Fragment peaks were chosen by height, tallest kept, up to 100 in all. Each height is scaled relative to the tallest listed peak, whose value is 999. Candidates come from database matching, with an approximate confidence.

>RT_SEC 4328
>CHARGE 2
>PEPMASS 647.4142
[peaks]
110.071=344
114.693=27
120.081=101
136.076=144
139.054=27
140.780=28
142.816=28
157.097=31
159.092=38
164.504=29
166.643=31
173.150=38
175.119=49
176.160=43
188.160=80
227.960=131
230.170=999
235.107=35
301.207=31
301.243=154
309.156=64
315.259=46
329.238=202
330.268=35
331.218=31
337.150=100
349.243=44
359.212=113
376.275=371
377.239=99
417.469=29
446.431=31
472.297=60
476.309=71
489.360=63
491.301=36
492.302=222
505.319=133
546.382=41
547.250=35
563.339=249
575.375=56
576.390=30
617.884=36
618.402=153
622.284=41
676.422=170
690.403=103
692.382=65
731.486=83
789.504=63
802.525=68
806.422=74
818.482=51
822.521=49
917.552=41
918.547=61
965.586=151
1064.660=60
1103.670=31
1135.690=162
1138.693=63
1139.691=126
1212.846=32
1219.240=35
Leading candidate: (+229.16)-VYAILEK(+229.16)
Assignment confidence: 0.50
Lower-ranked matches: (+229.16)-VYALLEK(+229.16) (0.50)
Observed mass: 1292.814 Da
Ions assigned (top candidate): Imm-Y (136.08) | whole tag (230.17) | a1+ (301.24) | b1+ (329.24) | y1+ (376.28) | b2+ (492.30) | y2+ (505.32) | b3+ (563.34) | y3+ (618.40) | b4+ (676.42) | y4+ (731.49) | b5+ (789.50) | y5+ (802.53) | b6+ (918.55) | y6+ (965.59)

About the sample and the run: Organism(s): Drosophila melanogaster. 18-24 h embryos lysed in NP40 buffer; anti-HA magnetic bead IP; methanol/chloroform precipitation, trypsin digestion, TMT10plex labelling, pooled; MudPIT (C18/SCX) nanoLC-MS/MS with data-dependent HCD on Orbitrap. Digestion: trypsin. The mass spectrometer used was Orbitrap Fusion, with HCD as the fragmentation method.